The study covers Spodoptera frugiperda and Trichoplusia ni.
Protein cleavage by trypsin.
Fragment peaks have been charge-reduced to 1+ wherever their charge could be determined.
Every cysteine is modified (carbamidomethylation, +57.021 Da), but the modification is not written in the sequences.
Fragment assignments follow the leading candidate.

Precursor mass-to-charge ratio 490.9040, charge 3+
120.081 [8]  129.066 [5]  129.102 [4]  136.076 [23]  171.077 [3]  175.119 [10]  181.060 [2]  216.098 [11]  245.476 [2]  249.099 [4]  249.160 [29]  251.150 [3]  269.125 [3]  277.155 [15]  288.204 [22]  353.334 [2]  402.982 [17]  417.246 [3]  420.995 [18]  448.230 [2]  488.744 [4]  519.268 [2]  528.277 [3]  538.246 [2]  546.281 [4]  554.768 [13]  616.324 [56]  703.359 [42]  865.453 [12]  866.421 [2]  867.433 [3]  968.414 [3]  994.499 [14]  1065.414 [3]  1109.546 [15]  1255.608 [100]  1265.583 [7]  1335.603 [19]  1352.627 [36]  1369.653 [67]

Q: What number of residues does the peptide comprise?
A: A total of 11 residues.

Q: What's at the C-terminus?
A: Arginine, written R.

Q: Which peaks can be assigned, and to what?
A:
175.119 → y1 +R
288.204 → y2 +L
417.246 → y3 +E
865.453 → y6 +RYE
994.499 → y7 +E
554.768 → y8++ +N
1255.608 → y9 +F
1369.653 → y10 +N
216.098 → b2 +TN
528.277 → y4-H2O
488.744 → y7-H2O++
1352.627 → y10-NH3
120.081 → imm F
136.076 → imm Y

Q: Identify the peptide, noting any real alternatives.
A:
1) TNFNERYEELR [0.99]

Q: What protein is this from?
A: 60S ribosomal protein L7a (LOC118262928, A0A2H1WFE5, Spodoptera frugiperda), residues 226 to 236; it is shared, with other genes numbering 1.

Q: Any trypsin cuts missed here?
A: Missed after R6; count 1.

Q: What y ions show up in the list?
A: y1, y2, y3, y6, y7, y8, y9 and y10.

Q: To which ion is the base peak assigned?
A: Ion y9 is the peak at m/z 1255.608: the last 9 residues (FNERYEELR), charge 1+.